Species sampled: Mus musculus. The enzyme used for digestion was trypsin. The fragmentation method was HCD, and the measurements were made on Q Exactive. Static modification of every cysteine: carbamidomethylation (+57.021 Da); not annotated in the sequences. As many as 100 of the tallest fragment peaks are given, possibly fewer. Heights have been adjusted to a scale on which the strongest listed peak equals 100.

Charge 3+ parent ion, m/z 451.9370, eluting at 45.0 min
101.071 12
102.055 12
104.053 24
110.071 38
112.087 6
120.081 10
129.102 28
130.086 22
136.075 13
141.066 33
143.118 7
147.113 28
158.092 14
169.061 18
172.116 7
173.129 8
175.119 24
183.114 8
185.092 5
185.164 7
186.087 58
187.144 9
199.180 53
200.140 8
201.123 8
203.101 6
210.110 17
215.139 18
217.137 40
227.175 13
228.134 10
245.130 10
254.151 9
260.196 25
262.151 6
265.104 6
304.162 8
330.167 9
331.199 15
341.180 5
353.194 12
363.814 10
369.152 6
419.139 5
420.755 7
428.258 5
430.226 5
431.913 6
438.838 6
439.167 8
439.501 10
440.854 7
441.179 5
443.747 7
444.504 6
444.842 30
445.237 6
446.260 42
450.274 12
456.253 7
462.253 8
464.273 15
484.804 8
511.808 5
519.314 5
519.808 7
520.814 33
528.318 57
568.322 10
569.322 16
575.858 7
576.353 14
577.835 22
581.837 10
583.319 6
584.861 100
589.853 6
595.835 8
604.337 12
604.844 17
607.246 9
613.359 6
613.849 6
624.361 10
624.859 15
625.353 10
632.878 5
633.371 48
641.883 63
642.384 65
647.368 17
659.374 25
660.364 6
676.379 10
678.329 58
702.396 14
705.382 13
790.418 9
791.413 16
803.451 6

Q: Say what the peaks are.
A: 147.113 [y1 +K], 430.226 [y4 +PGE], 428.258 [y7++ +LRR], 484.804 [y8++ +L], 528.318 [y9++ +S], 584.861 [y10++ +L], 641.883 [y11++ +N], 186.087 [b2 +AN], 129.102 [y1-H2O], 130.086 [y1-NH3], 568.322 [y5-H2O], 519.314 [y9-H2O++], 519.808 [y9-NH3++], 575.858 [y10-H2O++], 576.353 [y10-NH3++], 632.878 [y11-H2O++], 633.371 [y11-NH3++], 169.061 [b2-NH3], 595.835 [b11-NH3++], 158.092 [a2], 446.260 [prec-NH3+++], 102.055 [imm. E], 112.087 [imm. R-NH3], 642.384 [y11++ isotope]

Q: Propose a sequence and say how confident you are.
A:
  ANLSLLRRPGEK (confidence 0.99)

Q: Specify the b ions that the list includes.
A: b2.

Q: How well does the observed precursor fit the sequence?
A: Calculation gives m/z 451.9369, hence an error of +0.2 ppm.

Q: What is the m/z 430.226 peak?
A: It is y4 at m/z 430.226: the last 4 residues (PGEK), charge 1+.